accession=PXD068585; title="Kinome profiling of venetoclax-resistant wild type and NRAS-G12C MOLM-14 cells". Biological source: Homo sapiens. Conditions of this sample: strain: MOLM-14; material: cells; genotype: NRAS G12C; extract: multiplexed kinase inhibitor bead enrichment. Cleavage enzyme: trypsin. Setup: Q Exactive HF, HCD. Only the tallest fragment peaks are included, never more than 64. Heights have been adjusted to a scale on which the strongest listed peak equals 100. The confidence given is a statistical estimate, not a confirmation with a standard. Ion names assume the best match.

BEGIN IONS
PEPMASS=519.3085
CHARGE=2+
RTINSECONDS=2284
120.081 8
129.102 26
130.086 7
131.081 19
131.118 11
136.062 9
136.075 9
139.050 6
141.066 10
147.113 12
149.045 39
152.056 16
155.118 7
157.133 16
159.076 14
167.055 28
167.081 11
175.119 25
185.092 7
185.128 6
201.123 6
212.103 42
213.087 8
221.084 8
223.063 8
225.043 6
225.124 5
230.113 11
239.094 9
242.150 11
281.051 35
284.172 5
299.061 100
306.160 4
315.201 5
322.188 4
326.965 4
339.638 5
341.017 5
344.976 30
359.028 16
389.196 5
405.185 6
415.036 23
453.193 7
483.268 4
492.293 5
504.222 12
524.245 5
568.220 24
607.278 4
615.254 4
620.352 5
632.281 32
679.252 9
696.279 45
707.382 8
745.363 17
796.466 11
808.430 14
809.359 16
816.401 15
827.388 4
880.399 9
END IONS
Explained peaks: 147.113 y_1, 284.172 y_2, 483.268 y_4, 796.466 y_7, 242.150 b_2, 129.102 y_1-H2O, 130.086 y_1-NH3, 225.124 b_2-NH3
Proposed peptide: LQSLLAQHK, very likely
Precursor mass error: -0.5 ppm
Intensity explained: 9%
Protein match: Nesprin-3 (SYNE3, Q6ZMZ3)
Organism: Homo sapiens
Apparently also in the isolation window: ASALQDM[Oxidation]MR, charge 2, m/z 519.74; its peaks: 159.076 b_2, 175.119 y_1, 230.113 b_3, 306.160 y_2, 453.193 y_3, 568.220 y_4, 696.279 y_5, 809.359 y_6, 880.399 y_7